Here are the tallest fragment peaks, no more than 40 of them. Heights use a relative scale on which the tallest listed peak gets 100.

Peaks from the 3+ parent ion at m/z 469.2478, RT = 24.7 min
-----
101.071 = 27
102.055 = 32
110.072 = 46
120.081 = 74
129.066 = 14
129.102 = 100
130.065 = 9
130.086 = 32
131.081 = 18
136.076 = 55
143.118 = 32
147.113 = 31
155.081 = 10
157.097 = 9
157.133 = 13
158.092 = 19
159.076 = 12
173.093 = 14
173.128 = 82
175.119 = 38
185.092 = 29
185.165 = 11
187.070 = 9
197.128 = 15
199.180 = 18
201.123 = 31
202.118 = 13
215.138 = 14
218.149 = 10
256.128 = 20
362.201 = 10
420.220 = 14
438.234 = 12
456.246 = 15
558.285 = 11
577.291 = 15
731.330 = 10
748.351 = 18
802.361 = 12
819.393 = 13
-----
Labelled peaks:
y1 +K: 147.113
y3 +NT: 362.201
y5 +SQ: 577.291
y7 +GN: 748.351
y8 +A: 819.393
b2 +SL: 201.123
y1-18: 129.102
y1-17: 130.086
y3-17^2+: 173.093
y7-17: 731.330
y8-17: 802.361
b5-18: 456.246
a2: 173.128
imm. Q: 101.071
Top hit: SLTTAIAGNSQNTK
Chance of being right: 90%
Alternatives: none found
Modified residues: none; Theoretical neutral mass: 1404.7209 Da; Matched intensity: 42%

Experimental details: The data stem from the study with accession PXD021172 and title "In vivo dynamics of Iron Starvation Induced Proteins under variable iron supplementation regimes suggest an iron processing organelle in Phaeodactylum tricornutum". Source species: Phaeodactylum tricornutum. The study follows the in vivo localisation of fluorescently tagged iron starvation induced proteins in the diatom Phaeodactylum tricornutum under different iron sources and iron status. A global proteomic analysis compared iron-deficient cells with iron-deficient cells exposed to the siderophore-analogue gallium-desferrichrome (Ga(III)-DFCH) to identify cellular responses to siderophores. Recorded for this sample: material: cells. The proteins had been digested by trypsin. The instrument used was Q Exactive Plus.